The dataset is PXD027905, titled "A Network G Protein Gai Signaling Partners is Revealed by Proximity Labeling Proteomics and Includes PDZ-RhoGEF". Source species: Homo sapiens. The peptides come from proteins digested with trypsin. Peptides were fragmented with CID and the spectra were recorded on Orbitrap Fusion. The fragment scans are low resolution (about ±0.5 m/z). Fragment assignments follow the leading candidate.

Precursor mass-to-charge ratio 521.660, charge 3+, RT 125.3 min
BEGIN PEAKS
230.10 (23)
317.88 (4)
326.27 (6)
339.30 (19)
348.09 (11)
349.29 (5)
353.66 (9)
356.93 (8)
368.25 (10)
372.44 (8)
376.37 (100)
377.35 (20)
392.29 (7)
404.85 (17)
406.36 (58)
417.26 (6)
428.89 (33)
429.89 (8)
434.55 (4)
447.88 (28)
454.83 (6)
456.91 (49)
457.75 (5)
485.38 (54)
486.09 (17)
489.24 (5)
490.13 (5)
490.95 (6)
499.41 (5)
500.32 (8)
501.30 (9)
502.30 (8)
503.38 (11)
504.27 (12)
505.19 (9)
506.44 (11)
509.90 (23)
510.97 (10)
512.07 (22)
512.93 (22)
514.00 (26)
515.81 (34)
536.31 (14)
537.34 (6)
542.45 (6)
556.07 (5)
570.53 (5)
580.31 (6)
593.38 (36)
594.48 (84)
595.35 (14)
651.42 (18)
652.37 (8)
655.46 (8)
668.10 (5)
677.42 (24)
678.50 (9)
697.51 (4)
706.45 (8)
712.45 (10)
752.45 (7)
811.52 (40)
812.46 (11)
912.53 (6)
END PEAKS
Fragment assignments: 326.27 = y3^2 | 356.93 = b5^2 | 376.37 = y1 | 377.35 = y1 13C | 406.36 = b6^2 | 447.88 = b7-H2O^2 | 454.83 = y6^2 | 456.91 = b7^2 | 515.81 = precursor-H2O^3 | 542.45 = b3 | 594.48 = b9^2 | 651.42 = y3 | 652.37 = y3 13C | 655.46 = b4 | 712.45 = b5 | 752.45 = y4 | 811.52 = b6 | 812.46 = b6 13C | 912.53 = b7
Top hit: [+229.1629]-NVVLGVTQFK[+229.1629] 98%
Modified residues: a TMT 6/10/11-plex tag on the N-terminus and a TMT 6/10/11-plex tag on K10; Calculated mass: 1561.9598 Da; Intensity explained: 47%; Bonds covered: 6 of 9; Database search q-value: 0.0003; Precursor neutral mass: 1561.958 Da